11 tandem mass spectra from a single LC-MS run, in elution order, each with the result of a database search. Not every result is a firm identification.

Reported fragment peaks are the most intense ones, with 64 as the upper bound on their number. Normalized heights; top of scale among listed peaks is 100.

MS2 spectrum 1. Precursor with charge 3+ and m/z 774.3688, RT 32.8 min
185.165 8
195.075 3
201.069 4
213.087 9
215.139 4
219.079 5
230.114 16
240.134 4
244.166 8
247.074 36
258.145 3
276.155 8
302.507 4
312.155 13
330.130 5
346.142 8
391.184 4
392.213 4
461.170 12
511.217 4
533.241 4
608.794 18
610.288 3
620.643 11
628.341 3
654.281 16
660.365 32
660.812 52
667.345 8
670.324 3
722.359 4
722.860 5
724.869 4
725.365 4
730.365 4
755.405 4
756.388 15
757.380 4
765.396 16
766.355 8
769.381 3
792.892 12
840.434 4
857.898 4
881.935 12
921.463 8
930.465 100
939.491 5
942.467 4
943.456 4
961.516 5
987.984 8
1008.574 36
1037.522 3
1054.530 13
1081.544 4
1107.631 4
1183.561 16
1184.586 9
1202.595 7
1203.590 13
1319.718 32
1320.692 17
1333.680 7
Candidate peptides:
- MDVDPPTASESKDTVEVKDEK with an M+1 precursor (highly likely, 90%)
Explained peaks: 219.079 is a2 | 247.074 is b2 | 258.145 is y2-18 | 276.155 is y2 | 312.155 is internal VDP | 330.130 is internal DVD | 346.142 is b3 | 391.184 is y3 | 461.170 is b4 | 730.365 is y6-17 | 881.935 is y16^2 | 921.463 is y17-18^2 | 930.465 is y17^2 | 987.984 is y18^2 | 1037.522 is y19^2

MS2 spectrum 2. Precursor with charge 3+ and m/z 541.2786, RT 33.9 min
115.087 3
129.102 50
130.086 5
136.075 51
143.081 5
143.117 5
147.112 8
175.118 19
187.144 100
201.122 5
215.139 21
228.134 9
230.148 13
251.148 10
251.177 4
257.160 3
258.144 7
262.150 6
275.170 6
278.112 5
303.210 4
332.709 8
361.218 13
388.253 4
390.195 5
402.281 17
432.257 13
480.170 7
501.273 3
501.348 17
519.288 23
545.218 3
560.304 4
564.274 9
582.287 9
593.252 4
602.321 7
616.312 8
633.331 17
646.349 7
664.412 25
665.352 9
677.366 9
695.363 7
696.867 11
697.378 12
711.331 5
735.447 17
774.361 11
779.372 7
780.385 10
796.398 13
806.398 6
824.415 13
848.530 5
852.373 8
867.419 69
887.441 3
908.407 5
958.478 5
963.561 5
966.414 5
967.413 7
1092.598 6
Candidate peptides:
- IHTETLEYNSAVSR with an M+2 precursor (almost certain, 99%)
Explained peaks: 136.075 is Y immonium | 175.118 is y1 | 251.148 is b2 | 258.144 is internal SAV | 262.150 is y2 | 361.218 is y3 | 432.257 is y4 | 501.273 is y5-18 | 519.288 is y5 | 564.274 is b5-18 | 582.287 is b5 | 633.331 is y6 | 677.366 is b6-18 | 695.363 is b6 | 779.372 is y7-17 | 796.398 is y7 | 806.398 is b7-18 | 824.415 is b7 | 908.407 is y8-17

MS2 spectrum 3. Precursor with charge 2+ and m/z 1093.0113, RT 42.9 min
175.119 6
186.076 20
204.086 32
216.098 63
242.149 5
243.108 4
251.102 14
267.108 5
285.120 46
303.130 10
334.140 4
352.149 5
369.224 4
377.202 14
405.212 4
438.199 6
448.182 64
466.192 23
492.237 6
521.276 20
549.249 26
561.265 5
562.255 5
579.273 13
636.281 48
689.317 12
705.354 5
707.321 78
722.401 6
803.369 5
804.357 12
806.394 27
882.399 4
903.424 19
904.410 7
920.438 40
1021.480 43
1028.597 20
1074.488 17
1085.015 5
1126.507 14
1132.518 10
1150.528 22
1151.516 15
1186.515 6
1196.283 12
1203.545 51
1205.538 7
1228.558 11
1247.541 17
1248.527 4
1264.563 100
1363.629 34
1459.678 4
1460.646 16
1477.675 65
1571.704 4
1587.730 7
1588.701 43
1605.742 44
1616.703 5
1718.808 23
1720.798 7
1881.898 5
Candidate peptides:
- NTSYIQNVNETNVASGDTEK with an M+1 precursor (almost certain, 99%)
Explained peaks: 216.098 is b2 | 242.149 is internal IQ | 243.108 is internal QN | 251.102 is internal SY | 285.120 is b3-18 | 303.130 is b3 | 334.140 is internal TSY-18 | 352.149 is internal TSY | 377.202 is y3 | 405.212 is internal YIQ | 438.199 is a4 | 448.182 is b4-18 | 466.192 is b4 | 492.237 is y4 | 549.249 is y5 | 561.265 is b5-18 | 562.255 is b5-17 | 579.273 is b5 | 636.281 is y6 | 689.317 is b6-18 | 707.321 is y7 | 803.369 is y15^2 | 804.357 is b7-17 | 806.394 is y8 | 903.424 is b8-17 | 920.438 is b8 | 1021.480 is y10 | 1132.518 is y11-18 | 1150.528 is y11 | 1247.541 is b11-17 | 1264.563 is b11 | 1363.629 is y13 | 1459.678 is b13-18 | 1460.646 is b13-17 | 1477.675 is b13 | 1587.730 is y15-18 | 1588.701 is y15-17 | 1605.742 is y15 | 1718.808 is y16 | 1881.898 is y17

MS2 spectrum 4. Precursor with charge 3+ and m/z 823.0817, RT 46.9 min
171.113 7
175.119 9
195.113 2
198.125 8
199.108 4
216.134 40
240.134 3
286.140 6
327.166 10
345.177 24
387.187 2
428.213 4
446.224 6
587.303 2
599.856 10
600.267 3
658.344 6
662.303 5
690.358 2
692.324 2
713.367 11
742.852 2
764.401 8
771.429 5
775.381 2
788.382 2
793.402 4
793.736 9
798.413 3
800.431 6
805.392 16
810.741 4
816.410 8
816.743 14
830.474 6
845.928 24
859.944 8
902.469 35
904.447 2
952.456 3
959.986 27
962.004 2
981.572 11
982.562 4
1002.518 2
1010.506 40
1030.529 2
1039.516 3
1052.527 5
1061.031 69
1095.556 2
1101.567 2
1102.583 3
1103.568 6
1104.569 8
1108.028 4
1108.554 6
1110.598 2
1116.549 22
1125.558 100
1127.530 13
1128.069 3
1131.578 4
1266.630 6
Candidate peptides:
- SKETTDIYC(cam)TREPLLAFHQR with an M+2 precursor (almost certain, 99%)
Explained peaks: 175.119 is y1 | 198.125 is b2-18 | 199.108 is b2-17 | 216.134 is b2 | 327.166 is b3-18 | 345.177 is b3 | 428.213 is b4-18 | 446.224 is b4 | 587.303 is y4 | 600.267 is b10^2 | 658.344 is y5 | 662.303 is b6 | 764.401 is y12^2 | 771.429 is y6 | 775.381 is b7 | 793.402 is y19^3 | 793.736 is y19^3 iso1 | 816.410 is precursor-18^3 | 816.743 is precursor-17^3 | 845.928 is y13^2 | 902.469 is y14^2 | 904.447 is b15^2 | 959.986 is y15^2 | 981.572 is y8 | 1010.506 is y16^2 | 1052.527 is y17-17^2 | 1061.031 is y17^2 | 1110.598 is y9 | 1116.549 is y18-18^2 | 1125.558 is y18^2

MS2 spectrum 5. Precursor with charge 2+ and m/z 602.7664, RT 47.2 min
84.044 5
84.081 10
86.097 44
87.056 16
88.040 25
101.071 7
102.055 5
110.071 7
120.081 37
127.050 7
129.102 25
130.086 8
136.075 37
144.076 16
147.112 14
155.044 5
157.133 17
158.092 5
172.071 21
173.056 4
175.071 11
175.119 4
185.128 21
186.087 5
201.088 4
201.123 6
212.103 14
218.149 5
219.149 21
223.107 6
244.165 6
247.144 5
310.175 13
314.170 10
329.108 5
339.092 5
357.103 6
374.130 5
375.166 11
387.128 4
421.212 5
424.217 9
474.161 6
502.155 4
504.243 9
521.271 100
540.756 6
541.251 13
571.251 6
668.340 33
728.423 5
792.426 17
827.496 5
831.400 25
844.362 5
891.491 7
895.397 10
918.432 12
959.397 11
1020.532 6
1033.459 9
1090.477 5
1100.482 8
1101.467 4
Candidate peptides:
- NGN(deam)SYFPNYK (highly likely, 95%)
Explained peaks: 84.081 is K-17 immonium | 87.056 is a1 | 120.081 is F immonium | 129.102 is y1-18 | 130.086 is y1-17 | 136.075 is Y immonium | 144.076 is a2 | 147.112 is y1 | 155.044 is b2-17 | 172.071 is b2 | 173.056 is internal GN(deam) | 212.103 is internal PN | 310.175 is y2 | 357.103 is b4-17 | 374.130 is b4 | 375.166 is internal PNY | 424.217 is y3 | 504.243 is y4-17 | 521.271 is y4 | 668.340 is y5 | 831.400 is y6 | 918.432 is y7 | 1033.459 is y8 | 1090.477 is y9

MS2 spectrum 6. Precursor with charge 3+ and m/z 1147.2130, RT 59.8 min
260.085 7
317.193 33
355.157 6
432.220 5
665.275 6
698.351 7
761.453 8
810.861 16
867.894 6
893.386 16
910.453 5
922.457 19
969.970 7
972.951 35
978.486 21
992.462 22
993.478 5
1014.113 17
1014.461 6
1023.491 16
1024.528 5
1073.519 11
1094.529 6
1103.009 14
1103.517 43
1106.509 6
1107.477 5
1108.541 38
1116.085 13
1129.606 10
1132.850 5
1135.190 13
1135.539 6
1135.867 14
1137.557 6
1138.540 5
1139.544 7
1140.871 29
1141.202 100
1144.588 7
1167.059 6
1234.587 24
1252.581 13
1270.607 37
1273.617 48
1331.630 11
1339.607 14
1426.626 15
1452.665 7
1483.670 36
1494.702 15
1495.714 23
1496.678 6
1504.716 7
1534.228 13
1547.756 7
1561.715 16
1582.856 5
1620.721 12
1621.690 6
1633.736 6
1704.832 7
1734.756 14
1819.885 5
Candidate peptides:
- DGSIYELDGRKPYPINHGSSNSETFLEDAAR with an M+1 precursor (almost certain, 99%)
Explained peaks: 260.085 is b3 | 317.193 is y3 | 355.157 is b4-18 | 432.220 is y4 | 665.275 is b6 | 810.861 is y15^2 | 867.894 is y16^2 | 893.386 is b8 | 922.457 is y8 | 969.970 is b17-17^2 | 972.951 is y18^2 | 978.486 is b17^2 | 1103.009 is y20^2 | 1103.517 is y20^2 iso1 | 1106.509 is b10 | 1138.540 is y10 | 1139.544 is y10 iso1 | 1140.871 is precursor-18^3 | 1141.202 is precursor-17^3 | 1167.059 is y21^2 | 1234.587 is b11 | 1252.581 is y11 | 1273.617 is y23^2 | 1339.607 is y12 | 1426.626 is y13 | 1483.670 is y14 | 1494.702 is b13 | 1495.714 is b13 iso1 | 1561.715 is b28^2 | 1620.721 is y15 | 1704.832 is b15 | 1734.756 is y16

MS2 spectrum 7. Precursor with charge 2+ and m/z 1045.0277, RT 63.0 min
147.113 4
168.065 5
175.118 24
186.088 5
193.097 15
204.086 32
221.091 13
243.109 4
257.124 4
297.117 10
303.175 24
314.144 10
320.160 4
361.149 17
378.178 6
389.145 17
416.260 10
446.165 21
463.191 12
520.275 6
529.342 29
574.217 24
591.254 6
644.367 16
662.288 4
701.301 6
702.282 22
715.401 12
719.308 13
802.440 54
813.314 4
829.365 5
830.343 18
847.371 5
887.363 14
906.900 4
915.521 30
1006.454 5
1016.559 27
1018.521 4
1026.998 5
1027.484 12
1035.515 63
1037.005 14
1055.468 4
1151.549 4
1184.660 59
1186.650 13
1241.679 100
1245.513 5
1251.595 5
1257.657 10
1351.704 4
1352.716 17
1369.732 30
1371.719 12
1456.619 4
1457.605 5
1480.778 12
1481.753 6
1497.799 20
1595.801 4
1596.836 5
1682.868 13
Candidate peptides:
- QGGYGQQQGPATLSADLIQR with an M+1 precursor (almost certain, 99%)
Explained peaks: 175.118 is y1 | 186.088 is b2 | 193.097 is internal GY-28 | 221.091 is internal GY | 243.109 is b3 | 257.124 is internal QQ | 303.175 is y2 | 314.144 is internal GQQ | 389.145 is b4-17 | 416.260 is y3 | 446.165 is b5-17 | 463.191 is b5 | 529.342 is y4 | 574.217 is b6-17 | 591.254 is b6 | 644.367 is y5 | 701.301 is b7-18 | 702.282 is b7-17 | 715.401 is y6 | 719.308 is b7 | 802.440 is y7 | 829.365 is b8-18 | 830.343 is b8-17 | 847.371 is b8 | 887.363 is b9-17 | 915.521 is y8 | 1016.559 is y9 | 1035.515 is precursor-18^2 | 1055.468 is b11-17 | 1184.660 is y11 | 1241.679 is y12 | 1352.716 is y13-17 | 1369.732 is y13 | 1480.778 is y14-17 | 1497.799 is y14 | 1682.868 is y16

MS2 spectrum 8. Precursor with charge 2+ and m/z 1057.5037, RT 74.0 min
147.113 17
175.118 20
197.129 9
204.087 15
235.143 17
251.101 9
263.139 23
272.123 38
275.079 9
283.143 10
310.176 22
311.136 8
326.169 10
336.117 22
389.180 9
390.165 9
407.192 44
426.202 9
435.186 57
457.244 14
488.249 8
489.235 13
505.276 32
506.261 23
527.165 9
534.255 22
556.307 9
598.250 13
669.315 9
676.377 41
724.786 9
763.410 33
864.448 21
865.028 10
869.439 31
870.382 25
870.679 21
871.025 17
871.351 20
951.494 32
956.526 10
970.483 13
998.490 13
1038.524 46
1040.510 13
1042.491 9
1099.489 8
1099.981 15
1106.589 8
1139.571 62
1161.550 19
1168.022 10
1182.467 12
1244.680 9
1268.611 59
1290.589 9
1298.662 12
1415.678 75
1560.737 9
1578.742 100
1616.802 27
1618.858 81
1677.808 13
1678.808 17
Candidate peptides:
- VGDYVYFETSSTSPYQIR with an M+2 precursor (almost certain, 99%)
Explained peaks: 175.118 is y1 | 235.143 is internal YV-28 | 263.139 is internal YV | 272.123 is b3 | 283.143 is internal YF-28 | 311.136 is internal YF | 336.117 is internal GDY | 389.180 is internal PYQ | 407.192 is a4 | 426.202 is internal YVY | 435.186 is b4 | 506.261 is a5 | 534.255 is b5 | 676.377 is y5 | 763.410 is y6 | 864.448 is y7 | 951.494 is y8 | 1038.524 is y9 | 1139.571 is y10 | 1268.611 is y11 | 1415.678 is y12 | 1560.737 is y13-18 | 1578.742 is y13 | 1677.808 is y14 | 1678.808 is y14 iso1

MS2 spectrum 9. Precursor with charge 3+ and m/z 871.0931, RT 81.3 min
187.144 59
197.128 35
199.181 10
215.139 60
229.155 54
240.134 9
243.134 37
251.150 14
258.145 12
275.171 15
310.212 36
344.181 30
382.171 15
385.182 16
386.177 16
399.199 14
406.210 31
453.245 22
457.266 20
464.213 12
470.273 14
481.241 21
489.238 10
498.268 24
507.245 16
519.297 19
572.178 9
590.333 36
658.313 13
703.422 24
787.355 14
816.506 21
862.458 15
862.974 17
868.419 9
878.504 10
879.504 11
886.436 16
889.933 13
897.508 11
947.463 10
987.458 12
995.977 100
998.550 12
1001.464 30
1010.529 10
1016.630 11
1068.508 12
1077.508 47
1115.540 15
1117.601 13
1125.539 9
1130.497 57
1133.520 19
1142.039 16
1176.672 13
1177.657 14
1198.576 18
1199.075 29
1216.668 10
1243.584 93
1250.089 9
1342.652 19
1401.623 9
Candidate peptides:
- ITLEYPDEDDDKC(cam)TVIIALMQK with an M+1 precursor (almost certain, 99%)
Explained peaks: 187.144 is a2 | 197.128 is b2-18 | 215.139 is b2 | 243.134 is internal LE | 258.145 is y2-17 | 275.171 is y2 | 310.212 is b3-18 | 344.181 is internal TLE | 406.210 is y3 | 457.266 is b4 | 507.245 is internal TLEY | 519.297 is y4 | 590.333 is y5 | 703.422 is y6 | 816.506 is y7 | 889.933 is y15^2 | 947.463 is y16^2 | 987.458 is y17-17^2 | 995.977 is y17^2 | 1016.630 is y9 | 1068.508 is y18-18^2 | 1077.508 is y18^2 | 1133.520 is y19-17^2 | 1142.039 is y19^2 | 1198.576 is y20^2 | 1199.075 is y20^2 iso1

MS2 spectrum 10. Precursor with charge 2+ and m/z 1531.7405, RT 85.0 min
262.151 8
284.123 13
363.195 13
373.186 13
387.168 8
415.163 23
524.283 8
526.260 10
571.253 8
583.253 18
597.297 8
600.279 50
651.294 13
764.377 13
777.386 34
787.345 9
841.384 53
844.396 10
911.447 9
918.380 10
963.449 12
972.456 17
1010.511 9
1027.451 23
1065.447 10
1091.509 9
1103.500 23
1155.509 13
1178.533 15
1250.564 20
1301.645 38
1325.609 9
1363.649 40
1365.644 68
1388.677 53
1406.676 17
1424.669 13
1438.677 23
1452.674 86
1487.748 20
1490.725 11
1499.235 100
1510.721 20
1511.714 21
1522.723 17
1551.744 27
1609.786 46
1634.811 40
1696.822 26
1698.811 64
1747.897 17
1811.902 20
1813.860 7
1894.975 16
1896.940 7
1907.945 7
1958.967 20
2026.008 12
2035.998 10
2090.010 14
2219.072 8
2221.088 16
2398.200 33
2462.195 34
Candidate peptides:
- GKPEGMPFQMFIFVSPIQGEPM(ox)AYTSR with an M+1 precursor (almost certain, 98%)
Explained peaks: 262.151 is y2 | 284.123 is internal PEG | 363.195 is y3 | 373.186 is internal PFQ | 415.163 is internal PEGM | 526.260 is y4 | 583.253 is b6-17 | 597.297 is y5 | 600.279 is b6 | 651.294 is internal PFQMF | 764.377 is internal PFQMFI | 777.386 is y7-64 | 841.384 is y7 | 844.396 is b8 | 963.449 is y9-64 | 972.456 is b9 | 1027.451 is y9 | 1091.509 is y10-64 | 1103.500 is b10 | 1155.509 is y10 | 1250.564 is b11 | 1301.645 is y12-64 | 1363.649 is b12 | 1365.644 is y12 | 1388.677 is y13-64 | 1406.676 is y25-64^2 | 1438.677 is y25^2 | 1452.674 is y13 | 1487.748 is y14-64 | 1499.235 is precursor-64^2 | 1510.721 is b13 | 1511.714 is b13 iso1 | 1522.723 is precursor-17^2 | 1551.744 is y14 | 1609.786 is b14 | 1634.811 is y15-64 | 1696.822 is b15 | 1698.811 is y15 | 1747.897 is y16-64 | 1811.902 is y16 | 1894.975 is y17-64 | 1958.967 is y17 | 2026.008 is y18-64 | 2090.010 is y18 | 2221.088 is b20 | 2398.200 is y21-64 | 2462.195 is y21

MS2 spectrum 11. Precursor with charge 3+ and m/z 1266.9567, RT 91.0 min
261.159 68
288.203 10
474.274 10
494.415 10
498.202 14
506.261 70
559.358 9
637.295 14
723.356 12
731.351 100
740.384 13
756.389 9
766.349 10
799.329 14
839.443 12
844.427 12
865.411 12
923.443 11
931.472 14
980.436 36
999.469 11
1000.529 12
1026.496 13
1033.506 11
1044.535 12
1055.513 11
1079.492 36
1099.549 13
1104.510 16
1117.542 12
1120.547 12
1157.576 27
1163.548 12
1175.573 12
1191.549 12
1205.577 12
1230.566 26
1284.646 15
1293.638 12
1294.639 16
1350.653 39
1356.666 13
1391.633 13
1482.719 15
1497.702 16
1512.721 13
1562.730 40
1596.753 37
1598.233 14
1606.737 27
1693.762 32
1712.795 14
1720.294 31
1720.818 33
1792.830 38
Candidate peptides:
- IFVGGLSTELSDDDIKTFFSQ(deam)FGTIVDVEMPFDK (more likely than not, 70%)
- IFVGGLSTELSDDDIKTFFSQFGTIVDVEMPFDK with an M+1 precursor (less likely, 20%)
Either deamidation, or the instrument picked a heavier isotope.
Explained peaks for the first candidate: 261.159 is b2 | 474.274 is b5 | 506.261 is y4 | 637.295 is y5 | 766.349 is y6 | 865.411 is y7 | 980.436 is y8 | 1079.492 is y9 | 1175.573 is y20^2 | 1293.638 is y11 | 1294.639 is y11 iso1 | 1350.653 is y12 | 1391.633 is y24^2 | 1497.702 is y13 | 1512.721 is y26^2 | 1562.730 is b15 | 1598.233 is y28-17^2 | 1606.737 is y28^2 | 1720.294 is y31^2

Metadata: The sample analysed here came from Nasonia vitripennis. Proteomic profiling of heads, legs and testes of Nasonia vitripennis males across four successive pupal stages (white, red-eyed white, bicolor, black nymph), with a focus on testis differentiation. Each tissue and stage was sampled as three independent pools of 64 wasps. The proteins were cleaved with trypsin. Data were collected on Q Exactive HF.